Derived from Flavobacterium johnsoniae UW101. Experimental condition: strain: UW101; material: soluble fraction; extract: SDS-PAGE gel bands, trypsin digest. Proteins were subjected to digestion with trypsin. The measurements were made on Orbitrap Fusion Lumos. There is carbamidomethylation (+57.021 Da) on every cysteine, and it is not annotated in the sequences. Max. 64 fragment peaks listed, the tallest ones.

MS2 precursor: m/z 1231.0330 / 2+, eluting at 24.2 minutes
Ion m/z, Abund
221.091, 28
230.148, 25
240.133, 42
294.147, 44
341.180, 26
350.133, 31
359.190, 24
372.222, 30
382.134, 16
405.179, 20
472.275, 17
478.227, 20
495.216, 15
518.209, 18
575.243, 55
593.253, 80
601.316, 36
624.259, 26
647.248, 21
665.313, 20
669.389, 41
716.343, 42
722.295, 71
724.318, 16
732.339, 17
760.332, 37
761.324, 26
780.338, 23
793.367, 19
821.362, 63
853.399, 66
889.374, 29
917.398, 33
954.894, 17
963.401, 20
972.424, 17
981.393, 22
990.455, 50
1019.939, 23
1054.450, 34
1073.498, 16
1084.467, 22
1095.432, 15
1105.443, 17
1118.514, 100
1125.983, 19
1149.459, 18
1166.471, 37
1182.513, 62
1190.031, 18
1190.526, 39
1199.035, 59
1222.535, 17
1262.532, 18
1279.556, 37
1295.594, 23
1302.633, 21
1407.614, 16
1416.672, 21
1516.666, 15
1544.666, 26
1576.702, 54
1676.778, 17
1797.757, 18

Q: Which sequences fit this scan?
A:
* YGEKDEVCNAIGAHHDEIEM(+15.99)K 0.99

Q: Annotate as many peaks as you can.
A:
| m/z | ion |
|---|---|
| 1118.514 | y10-CH4SO |
| 593.253 | b5 |
| 722.295 | b6 |
| 853.399 | y7-CH4SO |
| 821.362 | b7 |
| 1182.513 | y10 |
| 1199.035 | precursor-CH4SO++ |
| 575.243 | b5-H2O |
| 1576.702 | y14-CH4SO |
| 990.455 | y8-CH4SO |
| 294.147 | y2 |
| 716.343 | y6-CH4SO |
| 1279.556 | b11 |
| 1166.471 | b10 |
| 601.316 | y5-CH4SO |
| 1054.450 | y8 |
| 917.398 | y7 |
| 350.133 | b3 |
| 221.091 | b2 |
| 1544.666 | b14 |
| 230.148 | y2-CH4SO |
| 359.190 | y3-CH4SO |
| 780.338 | y6 |
| 1295.594 | y11 |
| 1019.939 | b18++ |
| 981.393 | b8 |
| 1084.467 | b19++ |
| 1302.633 | y12-CH4SO |
| 1416.672 | y13-CH4SO |
| 405.179 | y3-H2O |
| 963.401 | b17++ |
| 478.227 | b4 |
| 665.313 | y5 |
| 793.367 | a7 |
| 1262.532 | b11-NH3 |
| 472.275 | y4-CH4SO |
| 954.894 | b17-NH3++ |
| 382.134 | internal HDE |
| 1407.614 | b13 |
| 495.216 | internal HDEI |
| 1095.432 | b9 |
| 1516.666 | a14 |